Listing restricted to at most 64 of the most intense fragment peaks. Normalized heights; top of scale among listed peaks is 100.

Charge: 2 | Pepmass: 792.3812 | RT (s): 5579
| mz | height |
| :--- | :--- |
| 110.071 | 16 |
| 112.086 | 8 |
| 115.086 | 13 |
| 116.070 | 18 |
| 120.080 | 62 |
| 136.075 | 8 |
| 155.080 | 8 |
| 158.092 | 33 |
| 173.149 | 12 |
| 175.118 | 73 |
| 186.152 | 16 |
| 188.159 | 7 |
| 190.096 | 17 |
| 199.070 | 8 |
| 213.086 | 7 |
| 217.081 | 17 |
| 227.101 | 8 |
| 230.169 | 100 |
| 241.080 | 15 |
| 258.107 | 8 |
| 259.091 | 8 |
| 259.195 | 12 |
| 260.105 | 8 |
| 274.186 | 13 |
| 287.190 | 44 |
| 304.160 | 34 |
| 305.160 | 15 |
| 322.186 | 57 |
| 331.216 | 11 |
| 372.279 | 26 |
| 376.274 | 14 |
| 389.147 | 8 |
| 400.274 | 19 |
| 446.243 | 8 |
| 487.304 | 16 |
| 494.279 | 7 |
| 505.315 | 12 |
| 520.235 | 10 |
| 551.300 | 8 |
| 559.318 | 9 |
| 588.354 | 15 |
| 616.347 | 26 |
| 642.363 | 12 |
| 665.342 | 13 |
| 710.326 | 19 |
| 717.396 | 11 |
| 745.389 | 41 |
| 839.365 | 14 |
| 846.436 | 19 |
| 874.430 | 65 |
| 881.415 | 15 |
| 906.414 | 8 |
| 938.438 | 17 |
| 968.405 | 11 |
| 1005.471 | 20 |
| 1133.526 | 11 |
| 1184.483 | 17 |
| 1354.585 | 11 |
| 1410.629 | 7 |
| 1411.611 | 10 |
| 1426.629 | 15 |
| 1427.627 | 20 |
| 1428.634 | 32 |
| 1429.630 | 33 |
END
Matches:
1. [TMT6plex]-GISQ[Deamidated]EQ[Deamidated]MQEFR [0.99]
Chemical formula: C64[13C]4H107N16[15N]O24S | Theoretical neutral mass: 1582.7500 Da | Precursor mass error: -1.4 ppm | Matched intensity: 64% | Bond coverage: 10 of 10 | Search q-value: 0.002 | Protein match: Alpha-actinin-4 (ACTN4, O43707) | Protein positions: 761-771 | Observed mass: 1582.748 Da | Residues the ladder does not order: none
Fragment matches:
112.09  Imm-R-17
120.08  Imm-F
158.09  y1-17
175.12  y1
199.07  internal SQ[Deamidated]-18
217.08  internal SQ[Deamidated]
230.17  intact tag
241.08  internal Q[Deamidated]E-18
258.11  internal QE
259.09  internal Q[Deamidated]E
259.20  a1
260.11  internal MQ
287.19  b1
305.16  y2-17
322.19  y2
372.28  a2
389.15  internal Q[Deamidated]MQ
400.27  b2
487.30  b3
588.35  a4
616.35  b4
710.33  y5
717.40  a5
745.39  b5
839.37  y6
846.44  a6
874.43  b6
968.41  y7
1005.47  b7
1133.53  b8
1184.48  y9

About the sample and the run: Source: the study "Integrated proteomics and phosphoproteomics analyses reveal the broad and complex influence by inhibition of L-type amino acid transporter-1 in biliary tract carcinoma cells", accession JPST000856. The biological material was derived from Homo sapiens. Conditions of this sample: strain: HuCCT1; material: biliary tract cancer cells; extract: whole proteome. Protein cleavage by trypsin. Acquired on Q Exactive.